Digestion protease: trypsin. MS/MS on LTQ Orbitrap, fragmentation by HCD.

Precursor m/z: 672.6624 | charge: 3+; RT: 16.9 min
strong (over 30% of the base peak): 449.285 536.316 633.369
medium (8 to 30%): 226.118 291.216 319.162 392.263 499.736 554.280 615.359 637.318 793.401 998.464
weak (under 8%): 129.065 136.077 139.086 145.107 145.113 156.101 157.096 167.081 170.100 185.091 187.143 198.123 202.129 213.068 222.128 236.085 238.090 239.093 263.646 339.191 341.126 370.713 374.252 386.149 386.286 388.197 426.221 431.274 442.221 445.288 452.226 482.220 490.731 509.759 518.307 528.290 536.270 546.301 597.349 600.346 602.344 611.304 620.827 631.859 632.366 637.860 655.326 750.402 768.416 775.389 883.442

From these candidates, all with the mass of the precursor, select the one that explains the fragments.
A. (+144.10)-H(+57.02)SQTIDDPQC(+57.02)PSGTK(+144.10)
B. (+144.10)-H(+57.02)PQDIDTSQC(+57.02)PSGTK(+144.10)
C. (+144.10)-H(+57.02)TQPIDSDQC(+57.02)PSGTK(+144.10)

(+144.10)-H(+57.02)SQTIDDPQC(+57.02)PSGTK(+144.10), listed as A.

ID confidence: 90%
Assigned peaks: 291.216 [y_1]; 392.263 [y_2]; 449.285 [y_3]; 536.316 [y_4]; 633.369 [y_5]; 793.401 [y_6]; 509.759 [y_8^2]; 339.191 [b_1]; 170.100 [b_1^2]; 426.221 [b_2]; 554.280 [b_3]; 655.326 [b_4]; 768.416 [b_5]; 883.442 [b_6]; 442.221 [b_6^2]; 998.464 [b_7]; 499.736 [b_7^2]; 374.252 [y_2-H2O]; 431.274 [y_3-H2O]; 518.307 [y_4-H2O]; 615.359 [y_5-H2O]; 775.389 [y_6-H2O]; 388.197 [y_6-H2O^2]; 452.226 [y_7-H2O^2]; 536.270 [b_3-H2O]; 637.318 [b_4-H2O]; 319.162 [b_4-H2O^2]; 750.402 [b_5-H2O]; 490.731 [b_7-H2O^2]; 157.096 [int(PS-CO)]; 167.081 [int(PS-H2O)]; 185.091 [int(PS)]; 198.123 [int(PQ-CO)]; 226.118 [int(PQ)]; 386.149 [int(PQC(+57.02))]